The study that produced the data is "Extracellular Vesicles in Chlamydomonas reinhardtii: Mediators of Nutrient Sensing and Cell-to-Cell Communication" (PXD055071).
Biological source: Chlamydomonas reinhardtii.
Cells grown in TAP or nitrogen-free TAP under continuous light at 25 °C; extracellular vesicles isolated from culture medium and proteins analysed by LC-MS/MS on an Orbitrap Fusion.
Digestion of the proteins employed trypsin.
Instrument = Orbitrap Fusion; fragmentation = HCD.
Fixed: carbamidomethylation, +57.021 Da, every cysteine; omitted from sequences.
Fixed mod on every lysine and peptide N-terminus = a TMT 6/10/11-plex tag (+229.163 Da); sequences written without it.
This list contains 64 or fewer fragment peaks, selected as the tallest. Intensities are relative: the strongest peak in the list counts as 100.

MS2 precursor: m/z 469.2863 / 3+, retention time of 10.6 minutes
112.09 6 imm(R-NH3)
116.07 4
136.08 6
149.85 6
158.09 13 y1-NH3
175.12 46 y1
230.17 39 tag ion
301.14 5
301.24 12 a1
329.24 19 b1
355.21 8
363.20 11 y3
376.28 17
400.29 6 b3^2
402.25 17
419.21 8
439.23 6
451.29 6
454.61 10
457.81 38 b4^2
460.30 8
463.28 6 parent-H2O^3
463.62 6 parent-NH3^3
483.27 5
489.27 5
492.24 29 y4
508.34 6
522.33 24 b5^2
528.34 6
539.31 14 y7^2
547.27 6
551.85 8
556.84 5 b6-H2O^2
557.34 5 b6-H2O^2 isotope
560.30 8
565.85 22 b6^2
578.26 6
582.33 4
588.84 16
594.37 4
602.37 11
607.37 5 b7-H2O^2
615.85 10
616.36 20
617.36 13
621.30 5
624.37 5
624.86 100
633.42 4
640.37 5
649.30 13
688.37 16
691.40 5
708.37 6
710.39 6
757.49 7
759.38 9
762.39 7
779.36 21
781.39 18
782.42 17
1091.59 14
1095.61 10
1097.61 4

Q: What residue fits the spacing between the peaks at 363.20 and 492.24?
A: The spacing of 129.04 matches glutamate (E), whose residue mass is 129.04.

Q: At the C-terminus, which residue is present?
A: The residue is arginine (R).

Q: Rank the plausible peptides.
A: VLKDESTR
Estimated confidence: very strong

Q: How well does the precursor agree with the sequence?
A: The calculated m/z equals 469.2854; accordingly, the error equals +2.0 ppm.

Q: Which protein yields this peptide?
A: AAA+ ATPase domain-containing protein (CHLRE_10g439150v5, A8IIP7), residues 42 to 49.

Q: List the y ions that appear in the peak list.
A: y1, y3, y4 and y7.